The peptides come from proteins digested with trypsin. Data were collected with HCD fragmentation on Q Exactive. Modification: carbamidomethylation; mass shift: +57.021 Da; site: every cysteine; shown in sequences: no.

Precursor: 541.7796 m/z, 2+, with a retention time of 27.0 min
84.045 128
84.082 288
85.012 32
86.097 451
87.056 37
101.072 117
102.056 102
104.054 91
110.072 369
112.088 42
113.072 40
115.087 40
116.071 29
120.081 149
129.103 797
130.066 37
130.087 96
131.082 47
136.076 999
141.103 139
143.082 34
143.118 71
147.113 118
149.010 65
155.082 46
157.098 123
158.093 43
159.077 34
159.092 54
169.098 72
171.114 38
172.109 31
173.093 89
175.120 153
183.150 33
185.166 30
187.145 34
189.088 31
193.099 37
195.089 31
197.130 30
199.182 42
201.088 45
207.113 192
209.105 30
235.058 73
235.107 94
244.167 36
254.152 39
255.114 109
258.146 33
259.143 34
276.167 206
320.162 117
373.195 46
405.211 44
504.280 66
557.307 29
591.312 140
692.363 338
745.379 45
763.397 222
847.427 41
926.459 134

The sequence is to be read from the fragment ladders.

The uncharged mass of the precursor at m/z 541.7796 (2+) is 1081.545 Da.

y series, read from the C-terminus, beginning at water plus a proton (19.018):
y1 175.120: +156.102 = R
y2 276.167: +101.047 = T
y3 405.211: +129.044 = E
y4 504.280: +99.069 = V
y5 591.312: +87.032 = S
y6 692.363: +101.051 = T
y7 763.397: +71.034 = A
y8 926.459: +163.062 = Y
Delta (MH+ - last y): 156.09 = perhaps R, or G + V (order unknown)

From a start of one proton (1.007), the b ions read from the N-terminal end:
b(n) 157.098: +156.091 = perhaps R, or G + V (order unknown)
b(n) 320.162: +163.064 = Y

That gives [156.091]YATSVETR; these steps do not settle the rest.

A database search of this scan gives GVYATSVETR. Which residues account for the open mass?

156.091 = GV (calculated 156.090)
The peptide's calculated mass is 1081.540 Da.

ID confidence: 99%
Interpreted peaks: 84.045 (E-H2O immonium) | 102.056 (E immonium) | 112.088 (R-NH3 immonium) | 129.103 (a2) | 136.076 (Y immonium) | 155.082 (int AT-H2O) | 157.098 (b2) | 158.093 (y1-NH3) | 173.093 (int AT) | 175.120 (y1) | 189.088 (int TS) | 207.113 (int YA-CO) | 235.107 (int YA) | 259.143 (y2-NH3) | 276.167 (y2) | 320.162 (b3) | 373.195 (y7-H2O^2) | 405.211 (y3) | 504.280 (y4) | 591.312 (y5) | 692.363 (y6) | 763.397 (y7) | 926.459 (y8)